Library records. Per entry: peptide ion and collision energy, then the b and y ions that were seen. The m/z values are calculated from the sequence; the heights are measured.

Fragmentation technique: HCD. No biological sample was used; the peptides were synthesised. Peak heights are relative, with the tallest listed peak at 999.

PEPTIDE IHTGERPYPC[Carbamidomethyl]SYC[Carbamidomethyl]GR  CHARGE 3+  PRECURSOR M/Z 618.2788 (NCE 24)
251.150	303	b(2)+
352.198	49	b(3)+
450.179	24	y(7)++
477.743	20	b(8)++
658.287	24	y(10)++
722.808	11	y(11)++
751.319	126	y(12)++
801.843	999	y(13)++
870.372	29	y(14)++
899.350	20	y(7)+

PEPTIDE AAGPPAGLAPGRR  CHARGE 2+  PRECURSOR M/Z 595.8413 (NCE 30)
175.119	466	y(1)+
200.103	64	b(3)+
297.156	140	b(4)+
394.208	73	b(5)+
465.246	71	b(6)+
485.294	139	y(4)+
496.293	611	y(10)++
524.804	999	y(11)++
556.331	97	y(5)+
635.351	104	b(8)+
726.437	96	y(7)+
894.527	277	y(9)+
1016.564	185	b(12)+

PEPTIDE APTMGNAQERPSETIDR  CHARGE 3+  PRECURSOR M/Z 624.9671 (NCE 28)
169.097	151	b(2)+
175.119	89	y(1)+
270.145	134	b(3)+
401.185	35	b(4)+
487.257	39	y(8)++
504.278	20	y(4)+
528.748	7	b(10)++
551.778	23	y(9)++
572.250	6	b(6)+
615.807	86	y(10)++
643.287	8	b(7)+
651.326	89	y(11)++
708.347	130	y(12)++
736.858	801	y(13)++
802.378	576	y(14)++
817.405	41	y(7)+
849.891	33	b(16)++
852.902	999	y(15)++
901.429	79	y(16)++

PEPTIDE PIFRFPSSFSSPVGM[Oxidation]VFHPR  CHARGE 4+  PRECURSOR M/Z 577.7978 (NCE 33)
175.119	276	y(1)+
205.119	104	y(3)++
211.144	328	b(2)+
272.172	971	y(2)+
278.653	145	y(4)++
328.187	83	y(5)++
331.195	70	b(5)++
352.520	173	y(9)+++
358.213	92	b(3)+
401.705	182	y(6)++
409.231	646	y(3)+
430.216	353	y(7)++
466.753	99	b(8)++
528.276	815	y(9)++
540.287	101	b(9)++
556.299	999	y(4)+
571.792	155	y(10)++
583.803	91	b(10)++
615.308	80	y(11)++
627.319	292	b(11)++
650.993	194	y(17)+++
655.367	552	y(5)+
675.846	104	b(12)++
725.380	93	b(13)++
753.891	290	b(14)++
802.403	188	y(6)+
859.424	754	y(7)+
932.499	151	b(8)+
958.493	211	y(8)+
1055.546	180	y(9)+

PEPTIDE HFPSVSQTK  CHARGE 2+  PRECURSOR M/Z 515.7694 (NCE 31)
147.113	112	y(1)+
248.160	52	y(2)+
285.135	945	b(2)+
328.164	7	b(6)++
373.706	43	y(7)++
376.219	27	y(3)+
442.717	7	b(8)++
447.240	45	y(8)++
463.251	75	y(4)+
469.219	12	b(4)+
562.320	23	y(5)+
568.288	14	b(5)+
649.352	41	y(6)+
655.320	10	b(6)+
746.404	999	y(7)+
783.378	26	b(7)+
884.426	12	b(8)+
893.473	117	y(8)+

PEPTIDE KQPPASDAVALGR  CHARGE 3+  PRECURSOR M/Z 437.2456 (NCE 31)
175.119	101	y(1)+
208.634	5	y(4)++
226.137	19	b(4)++
232.140	142	y(2)+
257.161	40	b(2)+
258.169	22	y(5)++
261.655	11	b(5)++
305.171	8	b(6)++
345.224	271	y(3)+
354.214	49	b(3)+
362.685	29	b(7)++
398.203	33	b(8)++
416.262	999	y(4)+
447.738	8	b(9)++
451.266	8	b(4)+
478.762	17	y(10)++
515.330	349	y(5)+
522.303	76	b(5)+
527.288	30	y(11)++
586.367	109	y(6)+
591.317	15	y(12)++
609.336	28	b(6)+
701.394	54	y(7)+
724.362	247	b(7)+
788.426	32	y(8)+
795.400	268	b(8)+
859.463	10	y(9)+
894.468	23	b(9)+
965.505	7	b(10)+

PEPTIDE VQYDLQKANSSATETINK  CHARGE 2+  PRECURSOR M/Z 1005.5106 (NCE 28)
147.113	73	y(1)+
228.134	835	b(2)+
261.156	847	y(2)+
374.240	326	y(3)+
391.198	177	b(3)+
475.287	431	y(4)+
506.225	409	b(4)+
604.330	250	y(5)+
619.309	391	b(5)+
696.360	51	y(13)++
705.378	238	y(6)+
747.367	429	b(6)+
752.902	214	y(14)++
776.415	207	y(7)+
810.415	539	y(15)++
818.894	85	b(15)++
863.447	249	y(8)+
875.462	229	b(7)+
891.947	990	y(16)++
946.499	401	b(8)+
950.479	257	y(9)+
955.976	267	y(17)++
1060.542	160	b(9)+
1064.522	539	y(10)+
1135.559	999	y(11)+
1147.574	63	b(10)+
1263.654	622	y(12)+
1305.643	75	b(12)+
1391.713	351	y(13)+
1504.797	159	y(14)+
1535.734	76	b(14)+
1619.823	62	y(15)+